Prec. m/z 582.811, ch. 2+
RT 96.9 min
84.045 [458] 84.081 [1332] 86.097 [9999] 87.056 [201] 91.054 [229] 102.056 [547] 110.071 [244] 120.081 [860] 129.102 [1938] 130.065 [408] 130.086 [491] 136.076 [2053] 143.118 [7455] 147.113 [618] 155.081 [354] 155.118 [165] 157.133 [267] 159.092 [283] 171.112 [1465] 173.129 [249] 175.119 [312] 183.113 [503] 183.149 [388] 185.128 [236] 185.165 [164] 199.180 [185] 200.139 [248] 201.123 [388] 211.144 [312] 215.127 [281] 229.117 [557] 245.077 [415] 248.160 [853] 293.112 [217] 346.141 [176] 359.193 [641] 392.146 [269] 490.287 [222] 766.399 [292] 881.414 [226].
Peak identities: 147.113: y1, 248.160: y2, 490.287: y4, 766.399: y6, 171.112: b2, 129.102: y1-H2O, 130.086: y1-NH3, 359.193: y3-H2O, 143.118: a2, 201.123: int(ID-CO), 229.117: int(ID), 245.077: int(DE), 392.146: int(DEF), 84.045: Imm-E-H2O, 84.081: Imm-K-NH3, 86.097: Imm-L/I, 102.056: Imm-E, 120.081: Imm-F
Interpretation: GIIDEFLETK
Certainty: high, 99%
Share of listed intensity explained: 79% | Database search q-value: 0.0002 | Protein: DUF4030 domain-containing protein (BG04_348, A0A0B6AS81) | Taxon: Priestia megaterium | Order not fixed by the main ion series: G1-I2, I3-D4, E5-F6, L7-E8

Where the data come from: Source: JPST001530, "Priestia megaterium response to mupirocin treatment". Source species: Priestia megaterium NBRC 15308 = ATCC 14581. The enzyme used for digestion was trypsin. Acquired on Q Exactive.